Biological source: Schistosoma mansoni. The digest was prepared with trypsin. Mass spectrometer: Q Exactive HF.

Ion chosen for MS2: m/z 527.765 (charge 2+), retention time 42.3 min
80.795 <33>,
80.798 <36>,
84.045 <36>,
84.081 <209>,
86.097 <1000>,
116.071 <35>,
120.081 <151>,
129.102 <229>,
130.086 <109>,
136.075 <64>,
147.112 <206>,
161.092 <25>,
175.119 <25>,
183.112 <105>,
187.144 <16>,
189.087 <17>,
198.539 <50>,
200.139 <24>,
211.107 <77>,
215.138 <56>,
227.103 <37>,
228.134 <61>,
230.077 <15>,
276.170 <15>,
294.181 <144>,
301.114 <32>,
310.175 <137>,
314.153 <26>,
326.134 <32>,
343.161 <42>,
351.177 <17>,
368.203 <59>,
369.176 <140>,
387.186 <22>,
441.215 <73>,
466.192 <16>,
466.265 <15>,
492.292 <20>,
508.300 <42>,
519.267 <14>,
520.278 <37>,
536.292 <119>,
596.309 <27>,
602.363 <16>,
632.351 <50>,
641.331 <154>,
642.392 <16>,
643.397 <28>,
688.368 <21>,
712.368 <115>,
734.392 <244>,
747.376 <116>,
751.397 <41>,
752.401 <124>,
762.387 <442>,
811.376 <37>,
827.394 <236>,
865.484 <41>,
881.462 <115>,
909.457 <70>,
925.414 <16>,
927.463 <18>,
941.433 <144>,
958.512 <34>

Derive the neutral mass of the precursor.
That works out to 1053.515 Da: (m/z − 1.00728) × 2.

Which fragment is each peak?
imm L/I = 86.097, y7 = 827.394, y1-H2O = 129.102, imm K-NH3 = 84.081, y1 = 147.112, y5 = 641.331, y8 = 941.433, y2 = 310.175, y6 = 712.368, y1-NH3 = 130.086, b2-NH3 = 211.107, y3 = 441.215, imm Y = 136.075, b2 = 228.134, b3 = 343.161, b3-NH3 = 326.134, int. NDA = 301.114, a2 = 200.139, int. DALS = 387.186, int. ND = 230.077

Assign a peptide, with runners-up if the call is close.
LNDALSMYK
Confidence: very high, 99%
Alternatives: n/a

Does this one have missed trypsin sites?
Zero missed sites.

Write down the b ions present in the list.
b2 and b3.

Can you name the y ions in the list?
y1, y2, y3, y5, y6, y7 and y8.